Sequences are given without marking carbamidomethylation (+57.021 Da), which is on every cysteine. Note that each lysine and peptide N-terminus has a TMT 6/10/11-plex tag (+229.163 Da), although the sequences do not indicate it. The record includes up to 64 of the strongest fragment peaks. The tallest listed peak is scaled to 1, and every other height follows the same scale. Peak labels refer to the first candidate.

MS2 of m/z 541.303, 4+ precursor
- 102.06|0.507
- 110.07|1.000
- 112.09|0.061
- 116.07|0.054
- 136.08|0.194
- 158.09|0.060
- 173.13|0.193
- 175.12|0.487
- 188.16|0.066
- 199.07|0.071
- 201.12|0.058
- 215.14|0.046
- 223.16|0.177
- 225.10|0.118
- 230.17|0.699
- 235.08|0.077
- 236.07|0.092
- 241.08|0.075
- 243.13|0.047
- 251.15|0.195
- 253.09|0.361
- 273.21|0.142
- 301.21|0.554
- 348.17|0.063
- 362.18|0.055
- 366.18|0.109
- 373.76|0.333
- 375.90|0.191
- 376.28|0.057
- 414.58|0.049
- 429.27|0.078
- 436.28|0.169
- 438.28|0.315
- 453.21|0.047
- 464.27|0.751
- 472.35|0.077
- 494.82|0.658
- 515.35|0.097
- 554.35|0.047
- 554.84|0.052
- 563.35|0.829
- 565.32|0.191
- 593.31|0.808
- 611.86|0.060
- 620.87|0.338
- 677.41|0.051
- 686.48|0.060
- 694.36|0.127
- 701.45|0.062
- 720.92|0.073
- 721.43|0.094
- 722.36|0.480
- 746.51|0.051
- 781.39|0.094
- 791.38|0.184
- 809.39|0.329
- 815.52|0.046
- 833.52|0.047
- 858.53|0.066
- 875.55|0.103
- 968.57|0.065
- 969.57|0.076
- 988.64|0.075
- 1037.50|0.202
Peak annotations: {"110.07": "H immonium", "563.35": "y7^2+", "593.31": "b3", "464.27": "b2", "230.17": "whole tag", "494.82": "y6^2+", "301.21": "b1", "102.06": "E immonium", "175.12": "y1", "722.36": "b4", "253.09": "int(DH)", "620.87": "y8^2+", "373.76": "y4^2+", "809.39": "b5", "438.28": "y5^2+", "1037.50": "b7", "251.15": "int(HL)", "136.08": "Y immonium", "173.13": "int(SL-CO)", "375.90": "y7^3+", "565.32": "a3", "791.38": "b5-H2O", "223.16": "int(HL-CO)", "436.28": "a2", "273.21": "a1", "694.36": "a4", "225.10": "int(DH-CO)", "366.18": "int(LDH)", "875.55": "y5", "515.35": "y2-NH3", "781.39": "a5", "721.43": "y10^2+ M+1", "429.27": "y5-H2O^2+", "988.64": "y6", "720.92": "y10^2+", "858.53": "y5-NH3", "112.09": "R-NH3 immonium", "611.86": "y8-H2O^2+", "158.09": "y1-NH3", "201.12": "int(SL)", "554.84": "y7-NH3^2+", "746.51": "y4", "677.41": "y9^2+", "243.13": "int(LE)", "554.35": "y7-H2O^2+", "453.21": "int(SLDH)", "215.14": "int(TL)"}
Suggested sequence: AYEESLDHLETLKR
ID confidence: 0.99
Not ruled out: none found
Modified residues: only the fixed ones | Formula: C90[13C]8H158N22[15N]2O30 | Explained intensity: 92% | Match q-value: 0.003 | Protein match: Myosin-1 (Myh1, Q5SX40) | Species: Mus musculus | Precursor neutral mass: 2161.183 Da | Cleavage: one end was not made by the enzyme

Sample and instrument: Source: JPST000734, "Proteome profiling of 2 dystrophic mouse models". The sample derives from Mus musculus. Sample details: strain: C57BL/6 background; material: tibialis anterior muscle; health: mixed: healthy and Duchenne muscular dystrophy models; time: 16 weeks of age; multiplexed genotypes: wild type, mdx, mdx52 (3 mice each); fraction: IEF fraction 71. The digestion used trypsin. The fragmentation method was HCD, and the measurements were made on Q Exactive.